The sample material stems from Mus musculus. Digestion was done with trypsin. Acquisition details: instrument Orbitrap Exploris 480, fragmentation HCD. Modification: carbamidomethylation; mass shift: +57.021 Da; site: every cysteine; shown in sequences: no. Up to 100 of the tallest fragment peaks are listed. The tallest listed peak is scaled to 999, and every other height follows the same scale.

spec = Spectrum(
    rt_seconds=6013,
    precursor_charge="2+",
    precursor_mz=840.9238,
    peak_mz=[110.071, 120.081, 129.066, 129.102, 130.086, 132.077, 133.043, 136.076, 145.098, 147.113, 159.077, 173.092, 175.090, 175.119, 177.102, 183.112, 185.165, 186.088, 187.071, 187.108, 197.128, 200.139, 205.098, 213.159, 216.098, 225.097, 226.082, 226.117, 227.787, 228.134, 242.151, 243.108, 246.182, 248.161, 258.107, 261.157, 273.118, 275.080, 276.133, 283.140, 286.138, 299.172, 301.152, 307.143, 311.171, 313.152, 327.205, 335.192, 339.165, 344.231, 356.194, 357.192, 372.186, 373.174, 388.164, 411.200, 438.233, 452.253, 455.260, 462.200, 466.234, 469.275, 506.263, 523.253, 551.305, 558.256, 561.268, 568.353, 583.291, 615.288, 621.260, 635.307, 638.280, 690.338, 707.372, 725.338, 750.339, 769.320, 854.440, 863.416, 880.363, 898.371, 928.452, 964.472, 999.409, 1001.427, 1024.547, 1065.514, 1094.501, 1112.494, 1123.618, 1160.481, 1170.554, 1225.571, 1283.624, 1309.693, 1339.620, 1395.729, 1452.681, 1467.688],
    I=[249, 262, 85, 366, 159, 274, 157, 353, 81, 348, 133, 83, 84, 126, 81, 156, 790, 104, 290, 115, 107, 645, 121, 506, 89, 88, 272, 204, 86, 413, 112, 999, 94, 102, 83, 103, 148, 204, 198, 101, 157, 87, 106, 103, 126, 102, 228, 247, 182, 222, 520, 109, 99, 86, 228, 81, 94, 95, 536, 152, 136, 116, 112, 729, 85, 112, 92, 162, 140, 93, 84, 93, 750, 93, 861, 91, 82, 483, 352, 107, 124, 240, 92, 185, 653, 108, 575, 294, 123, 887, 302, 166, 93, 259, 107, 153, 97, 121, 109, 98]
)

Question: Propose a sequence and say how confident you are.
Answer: GEVSGQVGLFPSNYVK
Posterior probability: 0.90
Could also be: n/a

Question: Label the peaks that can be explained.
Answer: Imm-F at 120.081, y1-H2O at 129.102, y1-NH3 at 130.086, Imm-Y at 136.076, y1 at 147.113, a2 at 159.077, b2 at 187.071, y2 at 246.182, b3 at 286.138, b4 at 373.174, y4-NH3 at 506.263, b6 at 558.256, y6 at 707.372, y7 at 854.440, y9 at 1024.547, y10 at 1123.618, y13 at 1395.729
Probable co-eluting peptide: VINQILTEMDGMSTK, 2+, precursor 840.42. Ions: b2 at 213.159, y2 at 248.161, b3 at 327.205, y3 at 335.192, b4 at 455.260, y4 at 466.234, y5 at 523.253, y6 at 638.280, y7 at 769.320, y8 at 898.371, y9 at 999.409, y10 at 1112.494, y13 at 1467.688